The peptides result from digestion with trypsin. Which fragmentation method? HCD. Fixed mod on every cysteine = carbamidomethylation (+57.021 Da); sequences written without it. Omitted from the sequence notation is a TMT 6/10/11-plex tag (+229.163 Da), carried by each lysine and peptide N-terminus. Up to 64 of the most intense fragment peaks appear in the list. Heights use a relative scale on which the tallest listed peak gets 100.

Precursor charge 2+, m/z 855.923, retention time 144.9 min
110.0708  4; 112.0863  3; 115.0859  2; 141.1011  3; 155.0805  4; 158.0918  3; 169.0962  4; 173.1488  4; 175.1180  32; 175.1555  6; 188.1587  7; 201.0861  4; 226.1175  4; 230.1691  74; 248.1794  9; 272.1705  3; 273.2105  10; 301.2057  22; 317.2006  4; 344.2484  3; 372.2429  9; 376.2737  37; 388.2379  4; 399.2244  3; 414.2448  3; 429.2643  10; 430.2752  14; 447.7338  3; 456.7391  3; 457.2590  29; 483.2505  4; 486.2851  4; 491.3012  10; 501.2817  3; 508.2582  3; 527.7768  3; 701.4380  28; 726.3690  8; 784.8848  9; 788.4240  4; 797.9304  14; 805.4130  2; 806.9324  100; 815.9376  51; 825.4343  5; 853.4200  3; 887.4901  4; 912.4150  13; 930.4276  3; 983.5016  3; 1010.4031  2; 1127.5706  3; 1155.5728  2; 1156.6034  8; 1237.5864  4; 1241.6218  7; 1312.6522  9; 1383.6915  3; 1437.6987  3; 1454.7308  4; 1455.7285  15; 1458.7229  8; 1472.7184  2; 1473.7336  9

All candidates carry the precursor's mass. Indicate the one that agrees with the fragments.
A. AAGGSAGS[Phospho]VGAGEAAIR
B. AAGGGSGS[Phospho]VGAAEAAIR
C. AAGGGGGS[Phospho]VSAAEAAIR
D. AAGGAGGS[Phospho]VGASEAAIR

It's C: AAGGGGGS[Phospho]VSAAEAAIR.

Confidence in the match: very strong
Marked peaks: 112.09 [immonium R-NH3], 158.09 [y_1-NH3], 175.12 [y_1], 230.17 [tag ion], 273.21 [a_1], 301.21 [b_1], 344.25 [a_2], 372.24 [b_2], 429.26 [b_3], 430.28 [y_4], 486.29 [b_4], 726.37 [b_8-H3PO4], 788.42 [y_8], 806.93 [precursor-H3PO4^2], 825.43 [b_9-H3PO4], 887.49 [y_9], 983.50 [b_11-H3PO4], 1127.57 [y_13-H3PO4], 1241.62 [y_15-H3PO4], 1312.65 [y_16-H3PO4]